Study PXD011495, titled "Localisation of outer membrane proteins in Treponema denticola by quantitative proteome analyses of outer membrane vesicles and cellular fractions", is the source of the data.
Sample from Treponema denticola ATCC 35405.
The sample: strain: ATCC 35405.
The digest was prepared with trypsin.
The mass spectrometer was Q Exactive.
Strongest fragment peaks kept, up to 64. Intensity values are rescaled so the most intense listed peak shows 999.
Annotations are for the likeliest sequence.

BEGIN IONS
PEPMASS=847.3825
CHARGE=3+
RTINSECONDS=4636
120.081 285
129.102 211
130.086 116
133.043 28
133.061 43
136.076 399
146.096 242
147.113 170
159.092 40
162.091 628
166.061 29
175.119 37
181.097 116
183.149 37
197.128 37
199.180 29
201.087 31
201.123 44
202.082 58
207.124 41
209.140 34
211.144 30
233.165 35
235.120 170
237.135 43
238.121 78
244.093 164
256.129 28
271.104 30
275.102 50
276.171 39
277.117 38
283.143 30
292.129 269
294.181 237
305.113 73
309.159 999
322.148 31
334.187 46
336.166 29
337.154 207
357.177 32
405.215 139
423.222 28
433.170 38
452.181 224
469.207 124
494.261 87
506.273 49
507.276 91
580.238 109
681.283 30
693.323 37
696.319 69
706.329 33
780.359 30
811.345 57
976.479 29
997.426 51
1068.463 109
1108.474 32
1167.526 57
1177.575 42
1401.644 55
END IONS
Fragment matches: 120.08 is imm. F, 129.10 is y1-H2O, 130.09 is y1-NH3, 136.08 is imm. Y, 146.10 is a1, 147.11 is y1, 159.09 is imm. W, 201.09 is int. AE, 201.12 is int. LS, 202.08 is int. SN, 207.12 is int. PH-CO, 209.14 is int. HV-CO, 235.12 is int. PH, 237.14 is int. HV, 244.09 is int. DQ, 256.13 is int. ASP, 276.17 is y2-H2O, 277.12 is int. EF, 294.18 is y2, 309.16 is a2, 322.15 is int. SPH, 334.19 is int. PHV, 337.15 is b2, 357.18 is int. DQL, 405.22 is y3-H2O, 423.22 is y3, 452.18 is b3, 494.26 is y4, 580.24 is b4, 693.32 is b5, 696.32 is y6, 706.33 is int. PHVAWD, 780.36 is b6, 811.35 is y7, 997.43 is y8, 1068.46 is y9, 1167.53 is y10, 1401.64 is y12
Ranked matches:
1) [+26.0157]-FYDQLSNSASPHVAWDSDAEFK	strong
Modified residues: an acetaldehyde adduct on the N-terminus
Error: -1.4 ppm
Matched intensity: 70%
Cleavages seen: 15 of 21
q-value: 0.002
Measured neutral mass: 2539.126 Da